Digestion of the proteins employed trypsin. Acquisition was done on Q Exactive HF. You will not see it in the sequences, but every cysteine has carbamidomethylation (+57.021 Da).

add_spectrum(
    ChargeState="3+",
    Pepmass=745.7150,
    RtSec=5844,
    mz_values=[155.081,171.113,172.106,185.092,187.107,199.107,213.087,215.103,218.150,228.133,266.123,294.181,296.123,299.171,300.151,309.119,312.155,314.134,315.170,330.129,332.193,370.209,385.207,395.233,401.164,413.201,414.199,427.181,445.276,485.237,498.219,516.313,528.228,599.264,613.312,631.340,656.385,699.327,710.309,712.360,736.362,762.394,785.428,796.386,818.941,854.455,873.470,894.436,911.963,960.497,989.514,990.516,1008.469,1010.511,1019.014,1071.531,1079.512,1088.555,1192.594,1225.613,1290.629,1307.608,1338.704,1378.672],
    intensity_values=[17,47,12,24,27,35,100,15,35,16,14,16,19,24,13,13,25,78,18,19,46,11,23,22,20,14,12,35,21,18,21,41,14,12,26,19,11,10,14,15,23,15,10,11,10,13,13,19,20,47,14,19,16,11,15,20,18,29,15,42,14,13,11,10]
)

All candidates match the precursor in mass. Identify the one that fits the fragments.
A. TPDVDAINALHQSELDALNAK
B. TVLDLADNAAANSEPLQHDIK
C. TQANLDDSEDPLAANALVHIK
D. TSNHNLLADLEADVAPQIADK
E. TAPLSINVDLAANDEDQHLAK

The answer is A.

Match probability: 99%
Ion assignments:
- a2, 171.113
- internal-PD-CO, 185.092
- internal-DV-CO, 187.107
- b2, 199.107
- internal-PD, 213.087
- internal-DV, 215.103
- y2, 218.150
- internal-IN, 228.133
- internal-HQ, 266.123
- b3-H2O, 296.123
- internal-AIN, 299.171
- internal-PDV, 312.155
- b3, 314.134
- internal-DVD, 330.129
- y3, 332.193
- internal-AINA, 370.209
- a4, 385.207
- internal-DVDA, 401.164
- b4, 413.201
- internal-DAIN, 414.199
- internal-PDVD, 427.181
- y4, 445.276
- internal-PDVDA, 498.219
- y5, 516.313
- b5, 528.228
- b6, 599.264
- y11²⁺, 613.312
- y6, 631.340
- y14²⁺, 762.394
- y15²⁺, 818.941
- y16²⁺, 854.455
- y8, 873.470
- y17²⁺, 911.963
- y9, 960.497
- b10, 1010.511
- y19²⁺, 1019.014
- y10-NH3, 1071.531
- y10, 1088.555
- y11, 1225.613
- y12, 1338.704